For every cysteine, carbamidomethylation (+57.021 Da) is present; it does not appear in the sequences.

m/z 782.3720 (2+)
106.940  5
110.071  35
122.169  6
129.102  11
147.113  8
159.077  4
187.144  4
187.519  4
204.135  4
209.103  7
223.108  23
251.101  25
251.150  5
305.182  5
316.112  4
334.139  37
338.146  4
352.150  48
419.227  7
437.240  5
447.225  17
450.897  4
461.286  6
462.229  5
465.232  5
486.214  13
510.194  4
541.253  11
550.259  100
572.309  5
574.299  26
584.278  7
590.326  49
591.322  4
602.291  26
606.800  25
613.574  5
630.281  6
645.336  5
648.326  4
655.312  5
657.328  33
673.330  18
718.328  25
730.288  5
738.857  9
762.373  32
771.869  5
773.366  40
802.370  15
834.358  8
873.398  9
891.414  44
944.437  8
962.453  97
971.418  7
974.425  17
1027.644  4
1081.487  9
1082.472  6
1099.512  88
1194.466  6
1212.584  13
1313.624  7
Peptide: SYTIHAEGDERGTK
Confidence: confident, 99%
Modified residues: none | Formula: C65H102N20O25 | Matched intensity: 88% | Bonds covered: 11 of 13 | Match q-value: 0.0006 | Protein's organism: Homo sapiens | Termini: one end was not made by the enzyme | Residues the ladder does not order: G8-D9, G12-T13
Ions assigned: 147.113 [y1], 305.182 [y3], 461.286 [y4], 590.326 [y5], 762.373 [y7], 891.414 [y8], 962.453 [y9], 1099.512 [y10], 550.259 [y10(2+)], 1212.584 [y11], 606.800 [y11(2+)], 1313.624 [y12], 657.328 [y12(2+)], 738.857 [y13(2+)], 251.101 [b2], 352.150 [b3], 465.232 [b4], 602.291 [b5], 673.330 [b6], 802.370 [b7], 974.425 [b9], 630.281 [b11(2+)], 129.102 [y1-H2O], 572.309 [y5-H2O], 873.398 [y8-H2O], 944.437 [y9-H2O], 1081.487 [y10-H2O], 1082.472 [y10-NH3], 541.253 [y10-H2O(2+)], 648.326 [y12-H2O(2+)], 334.139 [b3-H2O], 447.225 [b4-H2O], 584.278 [b5-H2O], 655.312 [b6-H2O], 223.108 [a2], 437.240 [a4], 574.299 [a5], 645.336 [a6], 773.366 [precursor-H2O(2+)], 159.077 [int. GT], 209.103 [int. HA], 251.150 [int. IH], 338.146 [int. HAE], 110.071 [imm(H)]

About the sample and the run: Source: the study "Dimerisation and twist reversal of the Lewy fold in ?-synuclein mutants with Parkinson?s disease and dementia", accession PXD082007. The sample material stems from Homo sapiens. Sample conditions: material: brain; extract: sarkosyl-insoluble fraction; method: label-free LC-MS/MS, Q Exactive Plus. Peptides were generated by digestion with trypsin. How were the ions fragmented? By HCD.